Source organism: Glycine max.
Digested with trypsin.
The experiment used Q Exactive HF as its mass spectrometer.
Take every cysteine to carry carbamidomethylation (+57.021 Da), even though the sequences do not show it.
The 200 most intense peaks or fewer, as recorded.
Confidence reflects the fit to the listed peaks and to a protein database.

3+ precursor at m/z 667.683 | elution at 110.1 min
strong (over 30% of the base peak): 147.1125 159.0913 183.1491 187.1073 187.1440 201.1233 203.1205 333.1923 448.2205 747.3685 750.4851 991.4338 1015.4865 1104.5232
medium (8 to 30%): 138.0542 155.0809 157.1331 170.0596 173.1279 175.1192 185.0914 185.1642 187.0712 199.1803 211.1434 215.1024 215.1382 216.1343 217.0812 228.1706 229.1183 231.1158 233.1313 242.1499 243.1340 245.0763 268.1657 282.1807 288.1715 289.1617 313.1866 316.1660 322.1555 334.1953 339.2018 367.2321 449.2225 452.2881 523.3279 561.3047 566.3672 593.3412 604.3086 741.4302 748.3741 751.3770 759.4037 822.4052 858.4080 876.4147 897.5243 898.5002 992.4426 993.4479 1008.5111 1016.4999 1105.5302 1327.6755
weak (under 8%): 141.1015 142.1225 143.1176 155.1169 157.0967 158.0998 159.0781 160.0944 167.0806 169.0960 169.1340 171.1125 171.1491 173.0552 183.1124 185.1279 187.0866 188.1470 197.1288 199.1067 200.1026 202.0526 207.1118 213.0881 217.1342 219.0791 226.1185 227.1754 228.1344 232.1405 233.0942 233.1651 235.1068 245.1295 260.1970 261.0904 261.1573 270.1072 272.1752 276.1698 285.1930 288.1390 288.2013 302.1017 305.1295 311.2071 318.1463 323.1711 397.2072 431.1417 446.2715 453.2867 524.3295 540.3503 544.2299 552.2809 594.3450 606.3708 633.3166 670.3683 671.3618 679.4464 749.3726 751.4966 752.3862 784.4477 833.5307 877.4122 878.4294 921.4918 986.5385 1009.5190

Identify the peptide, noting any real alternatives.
{"VKPLGALAM[Oxidation]IDEGELDWK": "99%"}

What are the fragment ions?
147.1125 is y1, 159.0913 is immonium W, 160.0944 is immonium W isotope, 211.1434 is b2-NH3, 228.1706 is b2, 242.1499 is LGA internal, 268.1657 is PLG internal, 313.1866 is GALA internal, 316.1660 is y2-NH3, 333.1923 is y2, 334.1953 is y2 isotope, 339.2018 is PLGA internal, 367.2321 is b8-NH3(2+), 431.1417 is DEGE internal, 448.2205 is y3, 449.2225 is y3 isotope, 452.2881 is PLGAL internal, 523.3279 is PLGALA internal, 524.3295 is PLGALA internal isotope, 561.3047 is y4, 566.3672 is b6, 679.4464 is b7, 747.3685 is y6, 748.3741 is y6 isotope, 749.3726 is y6 2nd isotope, 750.4851 is b8, 833.5307 is b9-CH4SO, 858.4080 is y7-H2O, 876.4147 is y7, 877.4122 is y7 isotope, 878.4294 is y16-H2O(2+), 897.5243 is b9, 991.4338 is y8, 992.4426 is y8 isotope, 993.4479 is y8 2nd isotope, 1104.5232 is y9, 1105.5302 is y9 isotope

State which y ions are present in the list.
y1, y2, y3, y4, y6, y7, y8 and y9.

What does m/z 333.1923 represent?
m/z 333.1923, ion y2, the last 2 residues (WK), charge 1+.